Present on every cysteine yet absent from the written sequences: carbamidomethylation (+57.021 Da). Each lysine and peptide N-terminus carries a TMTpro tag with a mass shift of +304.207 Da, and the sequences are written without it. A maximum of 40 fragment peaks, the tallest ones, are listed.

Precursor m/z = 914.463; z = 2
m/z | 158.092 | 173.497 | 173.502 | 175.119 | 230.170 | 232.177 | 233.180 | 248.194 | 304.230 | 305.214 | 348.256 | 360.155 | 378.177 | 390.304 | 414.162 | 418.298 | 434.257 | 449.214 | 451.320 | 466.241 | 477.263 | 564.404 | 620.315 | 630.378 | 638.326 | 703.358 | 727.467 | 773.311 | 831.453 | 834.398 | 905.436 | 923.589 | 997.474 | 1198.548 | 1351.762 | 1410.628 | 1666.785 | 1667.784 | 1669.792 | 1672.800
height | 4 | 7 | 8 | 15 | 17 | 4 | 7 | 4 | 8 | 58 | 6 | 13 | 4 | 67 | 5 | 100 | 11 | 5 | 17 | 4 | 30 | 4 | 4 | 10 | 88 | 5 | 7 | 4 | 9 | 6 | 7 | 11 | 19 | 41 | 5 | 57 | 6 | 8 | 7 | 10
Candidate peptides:
1) IPDSNPFDATAGYR | 0.90
Modifications: only the fixed ones | Chemical formula: C75[13C]7H123N19[15N]2O26 | Intensity explained: 72% | Bond coverage: 6 of 13 | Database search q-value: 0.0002 | Measured neutral mass: 1826.911 Da | Order not fixed by the main ion series: P2-D3, S4-N5, P6-D8, A9-T10, A11-Y13
Assigned peaks: 175.119 (y1) | 466.241 (y4) | 638.326 (y6) | 997.474 (y9) | 1198.548 (y11) | 1410.628 (y13) | 418.298 (b1) | 630.378 (b3) | 831.453 (b5) | 158.092 (y1-NH3) | 378.177 (y3-NH3) | 449.214 (y4-NH3) | 620.315 (y6-H2O) | 390.304 (a1) | 360.155 (int(PFD)) | 414.162 (int(PDSN)) | 305.214 (tag ion)
Probably co-isolated: GDPEMAPVYLK [z=2] - 451.320 (y1) | 477.263 (b2) | 564.404 (y2) | 703.358 (b4) | 727.467 (y3) | 834.398 (b5) | 905.436 (b6) | 923.589 (y5) | 1351.762 (y9)

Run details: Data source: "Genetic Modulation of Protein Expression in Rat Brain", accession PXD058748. Biological source: Rattus norvegicus. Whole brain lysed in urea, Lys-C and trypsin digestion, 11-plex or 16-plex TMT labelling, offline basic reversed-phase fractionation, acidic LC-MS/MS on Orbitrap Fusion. Sample conditions: material: whole brain. Proteolysis: trypsin. Instrument: Orbitrap Fusion (fragmentation by HCD).